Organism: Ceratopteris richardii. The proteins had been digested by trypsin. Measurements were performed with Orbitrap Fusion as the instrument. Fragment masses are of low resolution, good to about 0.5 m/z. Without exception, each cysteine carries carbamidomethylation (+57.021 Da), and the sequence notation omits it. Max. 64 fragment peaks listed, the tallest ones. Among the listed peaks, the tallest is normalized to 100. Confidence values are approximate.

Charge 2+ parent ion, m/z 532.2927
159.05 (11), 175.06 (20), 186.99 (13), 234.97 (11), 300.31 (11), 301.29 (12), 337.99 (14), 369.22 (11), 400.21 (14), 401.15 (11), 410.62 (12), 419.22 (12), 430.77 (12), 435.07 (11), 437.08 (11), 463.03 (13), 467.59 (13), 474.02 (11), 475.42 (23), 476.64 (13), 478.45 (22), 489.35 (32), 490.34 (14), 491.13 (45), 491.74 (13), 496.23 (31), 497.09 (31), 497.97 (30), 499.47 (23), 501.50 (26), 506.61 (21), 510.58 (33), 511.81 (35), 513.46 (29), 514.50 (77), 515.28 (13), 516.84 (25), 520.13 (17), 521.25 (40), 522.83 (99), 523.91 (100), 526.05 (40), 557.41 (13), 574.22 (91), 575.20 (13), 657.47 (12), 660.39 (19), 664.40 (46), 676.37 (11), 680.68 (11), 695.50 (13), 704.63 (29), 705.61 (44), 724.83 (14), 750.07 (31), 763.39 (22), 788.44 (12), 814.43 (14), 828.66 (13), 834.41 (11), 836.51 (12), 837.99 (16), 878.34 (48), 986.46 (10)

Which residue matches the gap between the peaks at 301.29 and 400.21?
The step is 98.92; valine (V) has residue mass 99.07 and matches it.

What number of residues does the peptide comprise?
The peptide has 11 residues.

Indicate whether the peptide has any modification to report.
No, none.

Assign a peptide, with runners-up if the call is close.
- ASAAVYPSVAK: 99%

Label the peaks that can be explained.
m/z 159.05: b2
m/z 300.31: y3-NH3
m/z 301.29: b4
m/z 400.21: b5
m/z 501.50: y5
m/z 522.83: prec-H2O++
m/z 660.39: b7
m/z 664.40: y6
m/z 763.39: y7
m/z 834.41: y8

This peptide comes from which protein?
Rieske domain-containing protein (KP509_16G036200, A0A8T2SZY1), residues 156 to 166.

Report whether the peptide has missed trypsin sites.
No.

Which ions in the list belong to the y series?
y5, y6, y7 and y8.